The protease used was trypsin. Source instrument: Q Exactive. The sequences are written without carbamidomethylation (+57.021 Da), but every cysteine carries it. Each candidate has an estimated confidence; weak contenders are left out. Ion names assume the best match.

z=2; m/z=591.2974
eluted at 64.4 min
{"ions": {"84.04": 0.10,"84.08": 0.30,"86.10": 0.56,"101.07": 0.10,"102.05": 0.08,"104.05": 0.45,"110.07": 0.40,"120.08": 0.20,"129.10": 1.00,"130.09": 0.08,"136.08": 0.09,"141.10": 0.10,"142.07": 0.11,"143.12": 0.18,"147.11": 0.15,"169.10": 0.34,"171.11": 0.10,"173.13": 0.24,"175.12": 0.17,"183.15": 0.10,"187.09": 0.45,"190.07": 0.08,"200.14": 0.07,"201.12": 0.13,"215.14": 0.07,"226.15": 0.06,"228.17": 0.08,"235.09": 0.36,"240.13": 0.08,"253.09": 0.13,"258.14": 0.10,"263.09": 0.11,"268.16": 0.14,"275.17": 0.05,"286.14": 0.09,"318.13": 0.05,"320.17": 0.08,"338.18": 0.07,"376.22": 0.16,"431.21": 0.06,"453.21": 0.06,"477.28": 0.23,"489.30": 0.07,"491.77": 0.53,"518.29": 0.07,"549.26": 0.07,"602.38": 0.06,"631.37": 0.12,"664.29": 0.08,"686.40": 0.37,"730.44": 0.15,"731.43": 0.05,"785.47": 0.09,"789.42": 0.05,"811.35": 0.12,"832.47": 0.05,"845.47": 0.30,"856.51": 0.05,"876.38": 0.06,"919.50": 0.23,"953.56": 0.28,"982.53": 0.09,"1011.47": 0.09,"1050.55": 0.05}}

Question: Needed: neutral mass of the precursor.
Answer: M = (m/z − 1.00728) × 2 = 1180.580 Da.

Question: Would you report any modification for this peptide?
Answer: No modifications to list.

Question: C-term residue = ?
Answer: The residue is lysine (K).

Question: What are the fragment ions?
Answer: y1 +K at 147.11 | y2 +Q at 275.17 | y3 +T at 376.22 | y4 +L at 489.30 | y5 +L at 602.38 | y6 +E at 731.43 | y7 +T at 832.47 | y8 +S at 919.50 | y9 +M at 1050.55 | b2 +MM at 263.09 | y1-H2O at 129.10 | y1-NH3 at 130.09 | y2-NH3 at 258.14 | a2 at 235.09 | int. STE at 318.13 | int. STEL at 431.21 | immonium E-H2O at 84.04 | immonium K-NH3 at 84.08 | immonium L/I at 86.10 | immonium Q at 101.07 | immonium E at 102.05 | immonium M at 104.05

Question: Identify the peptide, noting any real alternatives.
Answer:
#1 MMSTELLTQK: 99%
Probable co-eluting peptide: KVPAVPESLLK (2+), giving b2 at 228.17 | y6 at 686.40 | y7 at 785.47 | y8 at 856.51 | y9 at 953.56